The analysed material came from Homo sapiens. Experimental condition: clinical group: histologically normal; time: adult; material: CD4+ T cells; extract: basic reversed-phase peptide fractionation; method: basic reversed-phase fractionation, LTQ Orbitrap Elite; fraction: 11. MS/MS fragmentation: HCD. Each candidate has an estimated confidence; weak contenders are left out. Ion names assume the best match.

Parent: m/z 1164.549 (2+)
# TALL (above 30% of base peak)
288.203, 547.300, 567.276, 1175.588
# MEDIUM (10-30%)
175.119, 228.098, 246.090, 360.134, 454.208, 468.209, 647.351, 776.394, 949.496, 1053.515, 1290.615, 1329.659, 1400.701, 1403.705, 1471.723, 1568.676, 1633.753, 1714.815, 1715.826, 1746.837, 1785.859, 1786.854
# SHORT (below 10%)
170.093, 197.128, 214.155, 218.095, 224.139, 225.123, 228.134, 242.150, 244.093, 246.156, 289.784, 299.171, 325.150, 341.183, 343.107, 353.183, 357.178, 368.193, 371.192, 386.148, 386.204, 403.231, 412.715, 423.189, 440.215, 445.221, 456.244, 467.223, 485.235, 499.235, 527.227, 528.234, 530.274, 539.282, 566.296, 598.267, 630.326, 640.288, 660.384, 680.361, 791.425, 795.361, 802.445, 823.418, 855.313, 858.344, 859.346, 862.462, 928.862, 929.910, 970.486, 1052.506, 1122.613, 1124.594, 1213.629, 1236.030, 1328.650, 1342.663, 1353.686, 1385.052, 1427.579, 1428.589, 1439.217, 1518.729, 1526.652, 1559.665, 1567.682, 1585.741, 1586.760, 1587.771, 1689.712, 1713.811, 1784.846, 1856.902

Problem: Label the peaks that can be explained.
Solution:
- y(1) +R, 175.12
- y(2) +I, 288.20
- y(3) +D, 403.23
- y(5) +PF, 647.35
- y(6) +E, 776.39
- y(8) +FE, 1052.51
- y(10) +YI, 1328.65
- y(13) +DAA, 1585.74
- y(15) +GA, 1713.81
- y(16) +A, 1784.85
- b(2) +NM, 246.09
- b(4) +GG, 360.13
- y(3)-NH3, 386.20
- y(5)-NH3, 630.33
- b(4)-NH3, 343.11
- b(6)-NH3, 527.23
- b(7)-NH3, 598.27
- a(2), 218.10
- int(GGL), 228.13
- int(GLA), 242.15
- int(GAD), 244.09
- int(GGLA), 299.17
- y(8) isotope, 1053.52
- y(10) isotope, 1329.66
- y(16) isotope, 1785.86
- y(16) 2nd isotope, 1786.85

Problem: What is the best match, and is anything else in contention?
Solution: {"NMGGLAAGADAAYIFEEPFDIR": "99%"}

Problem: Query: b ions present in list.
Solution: b2 and b4.

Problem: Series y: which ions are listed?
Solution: y1, y2, y3, y5, y6, y8, y10, y13, y15 and y16.

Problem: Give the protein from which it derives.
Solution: ATP-dependent 6-phosphofructokinase, platelet type (PFKP, Q01813), residues 592 to 613.

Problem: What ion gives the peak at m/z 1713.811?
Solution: Peak at m/z 1713.811, assigned y(15): the last 15 residues (GADAAYIFEEPFDIR), charge 1+.